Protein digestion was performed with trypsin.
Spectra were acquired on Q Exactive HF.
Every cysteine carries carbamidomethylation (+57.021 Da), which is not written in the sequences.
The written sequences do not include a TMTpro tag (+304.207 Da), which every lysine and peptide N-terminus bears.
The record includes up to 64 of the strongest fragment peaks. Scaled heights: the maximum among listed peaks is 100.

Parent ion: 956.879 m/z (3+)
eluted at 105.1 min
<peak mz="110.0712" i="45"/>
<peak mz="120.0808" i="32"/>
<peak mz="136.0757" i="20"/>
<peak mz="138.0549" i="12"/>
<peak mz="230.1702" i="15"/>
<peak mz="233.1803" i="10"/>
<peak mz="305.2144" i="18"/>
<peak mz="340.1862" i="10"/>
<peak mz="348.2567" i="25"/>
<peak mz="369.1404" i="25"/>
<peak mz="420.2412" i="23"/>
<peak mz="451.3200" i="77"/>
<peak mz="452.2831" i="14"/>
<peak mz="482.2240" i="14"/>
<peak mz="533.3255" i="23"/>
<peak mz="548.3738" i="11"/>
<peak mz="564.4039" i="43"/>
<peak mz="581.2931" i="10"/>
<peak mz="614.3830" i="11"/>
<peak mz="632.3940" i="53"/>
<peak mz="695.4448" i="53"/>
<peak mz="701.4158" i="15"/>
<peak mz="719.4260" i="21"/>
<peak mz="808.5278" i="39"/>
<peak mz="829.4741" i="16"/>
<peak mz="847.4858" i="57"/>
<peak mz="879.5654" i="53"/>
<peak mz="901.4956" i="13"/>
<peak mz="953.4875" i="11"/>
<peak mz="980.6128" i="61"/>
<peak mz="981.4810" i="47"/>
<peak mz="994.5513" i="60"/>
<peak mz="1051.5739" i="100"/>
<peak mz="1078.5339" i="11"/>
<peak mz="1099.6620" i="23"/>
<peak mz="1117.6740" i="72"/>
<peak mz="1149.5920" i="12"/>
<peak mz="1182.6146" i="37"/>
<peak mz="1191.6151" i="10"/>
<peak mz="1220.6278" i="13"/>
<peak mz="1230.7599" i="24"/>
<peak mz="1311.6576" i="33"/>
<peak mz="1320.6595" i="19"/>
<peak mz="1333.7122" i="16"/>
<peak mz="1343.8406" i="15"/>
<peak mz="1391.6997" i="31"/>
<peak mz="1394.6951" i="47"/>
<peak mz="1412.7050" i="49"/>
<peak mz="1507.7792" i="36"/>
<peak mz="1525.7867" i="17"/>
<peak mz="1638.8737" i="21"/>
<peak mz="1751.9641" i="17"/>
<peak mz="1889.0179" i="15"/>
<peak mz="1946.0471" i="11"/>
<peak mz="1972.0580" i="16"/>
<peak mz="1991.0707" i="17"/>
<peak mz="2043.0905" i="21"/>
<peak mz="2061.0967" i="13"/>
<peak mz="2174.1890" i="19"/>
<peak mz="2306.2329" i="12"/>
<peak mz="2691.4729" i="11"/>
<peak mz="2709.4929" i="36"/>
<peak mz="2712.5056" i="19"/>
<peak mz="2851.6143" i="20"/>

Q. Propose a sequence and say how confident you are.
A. DIVSQFGMETIILHTALMLK (confident)

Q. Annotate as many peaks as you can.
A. y1 451.3200, y2 564.4039, y3 695.4448, y4 808.5278, y5 879.5654, y6 980.6128, y7 1117.6740, y8 1230.7599, y9 1343.8406, b1 420.2412, b2 533.3255, b3 632.3940, b4 719.4260, b5 847.4858, b6 994.5513, b7 1051.5739, b8 1182.6146, b9 1311.6576, b10 1412.7050, b11 1525.7867, b12 1638.8737, b13 1751.9641, b14 1889.0179, b16 2061.0967, b17 2174.1890, y7-H2O 1099.6620, b3-H2O 614.3830, b4-H2O 701.4158, b5-H2O 829.4741, b10-H2O 1394.6951, b11-H2O 1507.7792, b15-H2O 1972.0580, b16-H2O 2043.0905, imm. H 110.0712, imm. F 120.0808, cleaved tag 305.2144

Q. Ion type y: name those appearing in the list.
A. y1, y2, y3, y4, y5, y6, y7, y8 and y9.

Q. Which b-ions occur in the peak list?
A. b1, b2, b3, b4, b5, b6, b7, b8, b9, b10, b11, b12, b13, b14, b16 and b17.

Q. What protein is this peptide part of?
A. DENN domain containing 10 (Dennd10, A0ABK0LUV8), residues 181 to 200; number of other genes with the same peptide: 1.